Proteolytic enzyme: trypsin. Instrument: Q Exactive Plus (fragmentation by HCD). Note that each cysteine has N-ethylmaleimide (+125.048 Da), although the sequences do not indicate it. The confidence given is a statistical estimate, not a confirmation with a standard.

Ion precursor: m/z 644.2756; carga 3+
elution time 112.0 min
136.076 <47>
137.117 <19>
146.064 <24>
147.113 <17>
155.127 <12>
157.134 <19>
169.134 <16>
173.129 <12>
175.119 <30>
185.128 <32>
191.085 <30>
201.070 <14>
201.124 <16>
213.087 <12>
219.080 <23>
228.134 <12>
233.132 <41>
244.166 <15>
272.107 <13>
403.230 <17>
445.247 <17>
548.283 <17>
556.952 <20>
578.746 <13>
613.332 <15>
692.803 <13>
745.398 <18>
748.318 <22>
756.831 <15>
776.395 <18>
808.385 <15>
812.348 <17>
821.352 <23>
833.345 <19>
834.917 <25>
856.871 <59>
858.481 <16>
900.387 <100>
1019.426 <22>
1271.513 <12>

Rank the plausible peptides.
MSAEQLDHWCSDLDR
Confidence in the match: firm

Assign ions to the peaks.
y14²⁺ at 900.387, y13²⁺ at 856.871, a2 at 191.085, y1 at 175.119, b2 at 219.080, y11-NH3²⁺ at 748.318, y7 at 1019.426, y6 at 833.345, y12-H2O²⁺ at 812.348, y3 at 403.230, y11²⁺ at 756.831, b2-H2O at 201.070, y8²⁺ at 578.746, y10²⁺ at 692.803, b3-H2O at 272.107, y9 at 1271.513

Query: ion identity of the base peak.
The m/z 900.387 peak is y14²⁺, meaning the last 14 residues (SAEQLDHWCSDLDR), charge 2+.

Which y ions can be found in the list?
y1, y3, y6, y7, y8, y9, y10, y11, y13 and y14.